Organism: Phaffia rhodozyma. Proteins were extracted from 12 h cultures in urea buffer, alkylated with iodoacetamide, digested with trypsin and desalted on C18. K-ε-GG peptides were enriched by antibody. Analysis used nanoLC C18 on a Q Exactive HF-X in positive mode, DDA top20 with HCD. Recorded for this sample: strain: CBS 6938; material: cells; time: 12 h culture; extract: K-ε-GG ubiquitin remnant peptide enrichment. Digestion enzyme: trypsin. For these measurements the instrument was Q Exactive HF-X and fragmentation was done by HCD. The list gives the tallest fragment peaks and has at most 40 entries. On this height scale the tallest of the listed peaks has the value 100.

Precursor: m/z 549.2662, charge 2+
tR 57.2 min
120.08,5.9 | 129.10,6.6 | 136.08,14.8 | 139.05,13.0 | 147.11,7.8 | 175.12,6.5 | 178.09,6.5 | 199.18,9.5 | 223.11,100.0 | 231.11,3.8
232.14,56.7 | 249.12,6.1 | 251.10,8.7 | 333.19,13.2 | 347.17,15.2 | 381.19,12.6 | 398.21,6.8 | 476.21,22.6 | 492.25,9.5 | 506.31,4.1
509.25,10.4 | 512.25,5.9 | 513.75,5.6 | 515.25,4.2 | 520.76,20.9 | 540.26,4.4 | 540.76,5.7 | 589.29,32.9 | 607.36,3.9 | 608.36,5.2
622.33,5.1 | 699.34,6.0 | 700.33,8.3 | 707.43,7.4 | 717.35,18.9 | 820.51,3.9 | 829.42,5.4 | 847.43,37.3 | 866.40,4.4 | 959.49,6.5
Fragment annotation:
- 129.10: y1-18
- 136.08: imm. Y
- 147.11: y1
- 223.11: a2
- 251.10: b2
- 333.19: y2
- 540.26: p-18^2
- 540.76: p-17^2
- 829.42: y7-18
- 847.43: y7
Candidate: SYGTDQLWK, fairly high
Monoisotopic mass: 1096.5189 Da | Precursor error: -1.0 ppm | Matched intensity: 38% | Taxon: Phaffia rhodozyma | Residues the ladder does not order: S1-Y2, G3-L7